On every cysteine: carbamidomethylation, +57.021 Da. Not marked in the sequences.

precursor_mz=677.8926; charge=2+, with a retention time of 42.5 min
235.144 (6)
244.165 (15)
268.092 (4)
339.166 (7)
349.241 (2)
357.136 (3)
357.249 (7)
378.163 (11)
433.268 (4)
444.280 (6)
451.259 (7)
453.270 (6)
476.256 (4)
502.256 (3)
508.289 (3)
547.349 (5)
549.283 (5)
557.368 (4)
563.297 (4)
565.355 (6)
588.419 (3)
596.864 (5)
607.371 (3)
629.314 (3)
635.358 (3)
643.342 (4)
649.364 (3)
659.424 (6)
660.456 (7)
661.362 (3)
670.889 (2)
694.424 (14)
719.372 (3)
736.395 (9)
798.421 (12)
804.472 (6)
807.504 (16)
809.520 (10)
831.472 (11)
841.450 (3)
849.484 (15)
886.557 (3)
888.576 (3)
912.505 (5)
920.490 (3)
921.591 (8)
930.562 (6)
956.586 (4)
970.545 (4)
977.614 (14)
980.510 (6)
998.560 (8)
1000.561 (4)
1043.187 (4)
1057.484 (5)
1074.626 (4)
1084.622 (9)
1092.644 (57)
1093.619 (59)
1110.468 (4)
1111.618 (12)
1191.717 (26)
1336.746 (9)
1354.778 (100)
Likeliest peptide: YVN[Deamidated]GLLHLSIPK
Estimated confidence: 99%
Modified residues: deamidation on N3
Elemental formula: C64H103N15O17
Calculated monoisotopic mass: 1353.7656 Da
Bond coverage: 9 of 11
Protein: Heat shock protein Hsp20 (SAMN05444388_11620, A0A1M5V7A3)
Observed mass: 1353.771 Da
Stretches of unproven order: G4-L5, P11-K12
Ion assignments:
235.144 (6) <a2>
244.165 (15) <y2>
268.092 (4) <?>
339.166 (7) <?>
349.241 (2) <?>
357.136 (3) <?>
357.249 (7) <y3>
378.163 (11) <b3>
433.268 (4) <?>
444.280 (6) <y4>
451.259 (7) <?>
453.270 (6) <?>
476.256 (4) <?>
502.256 (3) <?>
508.289 (3) <?>
547.349 (5) <?>
549.283 (5) <?>
557.368 (4) <y5>
563.297 (4) <?>
565.355 (6) <?>
588.419 (3) <?>
596.864 (5) <?>
607.371 (3) <?>
629.314 (3) <?>
635.358 (3) <?>
643.342 (4) <b6-H2O>
649.364 (3) <?>
659.424 (6) <?>
660.456 (7) <?>
661.362 (3) <b6>
670.889 (2) <?>
694.424 (14) <y6>
719.372 (3) <?>
736.395 (9) <?>
798.421 (12) <b7>
804.472 (6) <?>
807.504 (16) <y7>
809.520 (10) <?>
831.472 (11) <?>
841.450 (3) <?>
849.484 (15) <?>
886.557 (3) <?>
888.576 (3) <?>
912.505 (5) <?>
920.490 (3) <?>
921.591 (8) <?>
930.562 (6) <?>
956.586 (4) <?>
970.545 (4) <?>
977.614 (14) <y9>
980.510 (6) <b9-H2O>
998.560 (8) <?>
1000.561 (4) <?>
1043.187 (4) <?>
1057.484 (5) <?>
1074.626 (4) <y10-H2O>
1084.622 (9) <?>
1092.644 (57) <y10>
1093.619 (59) <b10-H2O>
1110.468 (4) <?>
1111.618 (12) <b10>
1191.717 (26) <y11>
1336.746 (9) <?>
1354.778 (100) <p>

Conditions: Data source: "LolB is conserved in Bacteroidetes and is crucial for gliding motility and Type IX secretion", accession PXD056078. Material from Flavobacterium johnsoniae was analysed. Digestion enzyme: trypsin. Note that the instrument was timsTOF Pro.